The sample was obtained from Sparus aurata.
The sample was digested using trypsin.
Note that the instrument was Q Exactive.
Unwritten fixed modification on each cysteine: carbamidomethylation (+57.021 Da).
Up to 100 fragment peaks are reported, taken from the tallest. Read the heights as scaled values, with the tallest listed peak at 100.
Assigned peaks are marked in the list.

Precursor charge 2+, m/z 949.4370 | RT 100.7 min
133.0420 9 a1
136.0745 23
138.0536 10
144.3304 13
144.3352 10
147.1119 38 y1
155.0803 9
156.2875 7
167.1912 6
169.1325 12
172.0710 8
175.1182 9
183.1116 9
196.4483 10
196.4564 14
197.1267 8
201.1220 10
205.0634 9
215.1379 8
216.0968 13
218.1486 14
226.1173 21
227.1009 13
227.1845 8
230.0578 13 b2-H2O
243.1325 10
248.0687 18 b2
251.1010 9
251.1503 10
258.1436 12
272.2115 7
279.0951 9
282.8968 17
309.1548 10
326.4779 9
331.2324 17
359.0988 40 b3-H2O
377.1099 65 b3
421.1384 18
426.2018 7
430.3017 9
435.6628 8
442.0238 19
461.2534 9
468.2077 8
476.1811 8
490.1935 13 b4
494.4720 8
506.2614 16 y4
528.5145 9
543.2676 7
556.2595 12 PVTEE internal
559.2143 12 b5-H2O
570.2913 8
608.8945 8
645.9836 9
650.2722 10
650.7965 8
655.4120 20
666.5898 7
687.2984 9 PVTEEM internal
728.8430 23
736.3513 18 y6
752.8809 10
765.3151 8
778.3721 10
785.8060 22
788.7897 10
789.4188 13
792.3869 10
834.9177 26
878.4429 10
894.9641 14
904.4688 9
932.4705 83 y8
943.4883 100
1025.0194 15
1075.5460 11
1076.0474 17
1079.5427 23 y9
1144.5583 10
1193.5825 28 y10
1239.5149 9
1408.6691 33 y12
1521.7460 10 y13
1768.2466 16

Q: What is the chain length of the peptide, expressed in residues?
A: Residues: 16.

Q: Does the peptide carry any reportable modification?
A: No reportable modification.

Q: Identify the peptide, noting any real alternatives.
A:
1. CSELSQNFPVTEEMVK (prob. 0.99)

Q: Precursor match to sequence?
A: m/z (calc) = 949.4372; error = -0.2 ppm.

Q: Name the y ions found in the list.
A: y1, y4, y6, y8, y9, y10, y12 and y13.